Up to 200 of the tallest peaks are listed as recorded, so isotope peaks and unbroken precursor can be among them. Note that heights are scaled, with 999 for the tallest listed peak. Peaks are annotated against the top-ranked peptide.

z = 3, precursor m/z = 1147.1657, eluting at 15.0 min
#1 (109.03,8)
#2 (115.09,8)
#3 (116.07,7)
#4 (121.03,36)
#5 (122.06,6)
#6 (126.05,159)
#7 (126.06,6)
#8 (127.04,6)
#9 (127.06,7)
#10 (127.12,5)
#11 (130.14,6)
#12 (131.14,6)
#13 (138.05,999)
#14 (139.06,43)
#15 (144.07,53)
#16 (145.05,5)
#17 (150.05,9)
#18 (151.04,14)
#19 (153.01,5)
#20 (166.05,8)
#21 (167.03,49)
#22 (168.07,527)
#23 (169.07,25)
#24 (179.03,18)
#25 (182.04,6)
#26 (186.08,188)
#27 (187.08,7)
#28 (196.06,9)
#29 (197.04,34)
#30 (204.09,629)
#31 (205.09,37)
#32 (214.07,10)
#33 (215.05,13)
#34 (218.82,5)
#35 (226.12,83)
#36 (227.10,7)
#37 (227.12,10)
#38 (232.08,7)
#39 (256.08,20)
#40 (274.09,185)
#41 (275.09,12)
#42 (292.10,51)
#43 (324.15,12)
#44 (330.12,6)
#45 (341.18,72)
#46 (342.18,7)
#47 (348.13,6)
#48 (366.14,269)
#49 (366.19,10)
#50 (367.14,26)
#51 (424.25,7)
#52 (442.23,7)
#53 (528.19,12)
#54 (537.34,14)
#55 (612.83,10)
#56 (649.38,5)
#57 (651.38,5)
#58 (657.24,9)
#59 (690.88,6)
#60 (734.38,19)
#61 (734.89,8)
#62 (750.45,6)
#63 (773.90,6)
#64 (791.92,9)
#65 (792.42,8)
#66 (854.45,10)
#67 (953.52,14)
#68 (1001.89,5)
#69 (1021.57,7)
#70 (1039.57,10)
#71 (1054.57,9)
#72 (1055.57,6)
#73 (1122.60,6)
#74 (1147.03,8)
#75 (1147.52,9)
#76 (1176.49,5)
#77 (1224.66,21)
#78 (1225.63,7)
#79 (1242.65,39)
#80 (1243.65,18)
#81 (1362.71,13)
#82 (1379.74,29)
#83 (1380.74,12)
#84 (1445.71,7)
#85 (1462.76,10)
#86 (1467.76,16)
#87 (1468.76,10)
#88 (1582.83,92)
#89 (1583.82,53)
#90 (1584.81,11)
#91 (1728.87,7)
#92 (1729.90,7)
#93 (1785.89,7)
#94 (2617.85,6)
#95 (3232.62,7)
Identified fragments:
y3 +PQP	341.18
b3 +[+229.1629]-GHL	537.34
b8	1039.57
y2-H2O	226.12
y3-NH3	324.15
HexNAc fragment	138.05
HexNAc fragment	144.07
HexNAc-2H2O	168.07
HexNAc-H2O	186.08
HexNAc	204.09
NeuAc-H2O	274.09
NeuAc	292.10
HexHexNAc	366.14
Hex2HexNAc	528.19
Y0	1379.74
Y1	1582.83
reporter ion	127.12
reporter ion	130.14
reporter ion	131.14
HexNAc fragment 13C	139.06
HexNAc-2H2O 13C	169.07
HexNAc-H2O 13C	187.08
HexNAc 13C	205.09
y2-H2O 13C	227.12
NeuAc-H2O 13C	275.09
y3 13C	342.18
HexHexNAc 13C	367.14
Y0 13C	1380.74
Y1 13C	1583.82
Likeliest peptide: [+229.1629]-GHLNVTSTPQP carrying about 2060 Da of N-glycan of unsettled composition 90%
Precursor neutral mass: 3438.475 Da

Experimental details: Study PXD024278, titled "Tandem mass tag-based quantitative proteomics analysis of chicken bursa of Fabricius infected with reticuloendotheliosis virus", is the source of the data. The sample was taken from Gallus gallus. Bursa ground in liquid nitrogen, TCA/acetone precipitation, SDS lysis, trypsin digestion, TMT labelling and pooling, high-pH reversed-phase fractionation into 6 fractions; nanoLC (EASY-nLC 1000) Q Exactive Plus DDA. The sample: strain: specific-pathogen-free chicken; material: bursa of Fabricius; fraction: 5. Enzyme: trypsin. How were the spectra acquired? On Q Exactive Plus, using HCD.